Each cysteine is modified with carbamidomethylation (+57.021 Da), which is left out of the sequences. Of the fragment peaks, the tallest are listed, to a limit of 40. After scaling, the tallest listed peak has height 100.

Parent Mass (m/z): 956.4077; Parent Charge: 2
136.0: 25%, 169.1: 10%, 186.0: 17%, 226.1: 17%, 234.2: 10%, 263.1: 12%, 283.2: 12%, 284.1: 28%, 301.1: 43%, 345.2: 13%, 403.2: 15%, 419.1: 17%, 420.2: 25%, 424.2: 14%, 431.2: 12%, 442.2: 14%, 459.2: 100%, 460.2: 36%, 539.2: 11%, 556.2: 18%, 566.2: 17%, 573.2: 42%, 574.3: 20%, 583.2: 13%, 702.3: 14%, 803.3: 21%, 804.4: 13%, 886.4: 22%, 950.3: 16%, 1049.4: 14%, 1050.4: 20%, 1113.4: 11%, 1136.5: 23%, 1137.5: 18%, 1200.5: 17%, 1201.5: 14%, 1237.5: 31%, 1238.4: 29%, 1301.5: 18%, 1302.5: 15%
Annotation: y2 +SK at 234.2, y4 +PQ at 459.2, y5 +N at 573.2, y6 +E at 702.3, y7 +T at 803.3, y8 +M[+15.9949] at 950.3, y9 +Y at 1113.4, y10 +S at 1200.5, y11 +T at 1301.5, b2 +GQ at 186.0, b3 +D at 301.1, y3-NH3 at 345.2, y4-NH3 at 442.2, y5-NH3 at 556.2, b2-NH3 at 169.1, b3-H2O at 283.2, b3-NH3 at 284.1, b4-NH3 at 431.2, a4 at 420.2, a5 at 583.2, imm. Y at 136.0, y4 isotope at 460.2, y5 isotope at 574.3, y7 isotope at 804.4, y10 isotope at 1201.5, y11 isotope at 1302.5
Likeliest peptide: GQDFYTSYM[+15.9949]TENPQSK 99%
Mods: oxidation on M9 | Monoisotopic mass: 1910.7993 Da | Share of listed intensity explained: 69% | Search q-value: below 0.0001 | Protein: Hydroxyneurosporene-O-methyltransferase (Tery_2966, Q110F0) | Residues: 131-146 | Observed mass: 1910.801 Da

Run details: Organism(s): Trichodesmium erythraeum IMS101. Experimental condition: strain: IMS101. Proteolytic enzyme: trypsin. Instrument of acquisition: Orbitrap Fusion. Fragment tolerance: 0.5 m/z.